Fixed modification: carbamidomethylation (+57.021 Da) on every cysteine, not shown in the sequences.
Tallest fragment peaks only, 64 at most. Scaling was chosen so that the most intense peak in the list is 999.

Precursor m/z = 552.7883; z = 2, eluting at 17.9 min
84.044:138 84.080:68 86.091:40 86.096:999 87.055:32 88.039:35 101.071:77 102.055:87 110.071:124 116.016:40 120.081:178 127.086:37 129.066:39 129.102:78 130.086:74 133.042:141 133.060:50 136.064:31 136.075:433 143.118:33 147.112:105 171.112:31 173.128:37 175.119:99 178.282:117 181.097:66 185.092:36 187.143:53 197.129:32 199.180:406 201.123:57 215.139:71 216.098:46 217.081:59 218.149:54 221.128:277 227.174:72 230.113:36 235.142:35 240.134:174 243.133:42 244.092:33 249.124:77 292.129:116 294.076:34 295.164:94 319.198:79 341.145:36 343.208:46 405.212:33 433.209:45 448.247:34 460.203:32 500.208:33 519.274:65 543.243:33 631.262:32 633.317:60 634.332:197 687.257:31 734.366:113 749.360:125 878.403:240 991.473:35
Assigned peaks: 84.04 = imm. E-H2O | 86.10 = imm. L/I | 88.04 = imm. D | 102.06 = imm. E | 133.04 = imm. C(cam) | 175.12 = y1 | 199.18 = a2 | 227.17 = b2 | 634.33 = y5 | 749.36 = y6 | 878.40 = y7
Sequences that fit:
#1 IIEDSCVLR (confidence 0.80)
#2 none of these (confidence 0.20)

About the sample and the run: The biological material was derived from Homo sapiens. The study asks how leader and follower cell subpopulations, isolated from a collectively invading cancer cell population by image-guided selection (SaGA), communicate during cooperative invasion. Conditioned media from the two subpopulations were compared by label-free proteomics to define differences in their secreted proteins. Sample conditions: material: conditioned medium; strain: leader subpopulation. Digestion enzyme: trypsin. MS instrument: Thermo Orbitrap Fusion Lumos Tribrid | fragmentation: HCD.